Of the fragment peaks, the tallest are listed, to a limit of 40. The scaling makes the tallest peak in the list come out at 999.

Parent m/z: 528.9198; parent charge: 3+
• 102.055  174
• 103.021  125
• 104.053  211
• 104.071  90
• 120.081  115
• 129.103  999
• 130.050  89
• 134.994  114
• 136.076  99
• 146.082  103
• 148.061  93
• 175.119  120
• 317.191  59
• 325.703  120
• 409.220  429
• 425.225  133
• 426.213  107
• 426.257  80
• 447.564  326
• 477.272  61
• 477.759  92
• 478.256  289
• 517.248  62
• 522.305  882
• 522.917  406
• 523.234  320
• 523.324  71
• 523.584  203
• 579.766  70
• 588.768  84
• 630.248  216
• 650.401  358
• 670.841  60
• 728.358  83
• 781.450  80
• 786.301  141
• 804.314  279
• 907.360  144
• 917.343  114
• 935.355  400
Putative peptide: EDNRDSSMKLSFR, firm, 99%
Formula: C64H105N21O24S | Monoisotopic mass: 1583.7362 Da | Error: +0.9 ppm | Matched intensity: 64% | Backbone bonds with an ion: 8 of 12
Ions assigned: 102.055 a1; 104.053 imm. M; 120.081 imm. F; 175.119 y1; 317.191 y5-NH3^2; 325.703 y5^2; 409.220 y3; 447.564 y11^3; 478.256 y8^2; 522.305 y4; 522.917 prec-H2O^3; 579.766 b10-H2O^2; 588.768 b10^2; 630.248 b5; 650.401 y5; 670.841 y11^2; 728.358 y12^2; 786.301 b7-H2O; 804.314 b7; 907.360 a8; 917.343 b8-H2O; 935.355 b8

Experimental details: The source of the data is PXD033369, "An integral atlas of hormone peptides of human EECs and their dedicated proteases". Sample species: Homo sapiens. The sample: genotype: wild type. Enzyme field: none; sample not digested. What were the spectra measured on? Orbitrap Exploris 480.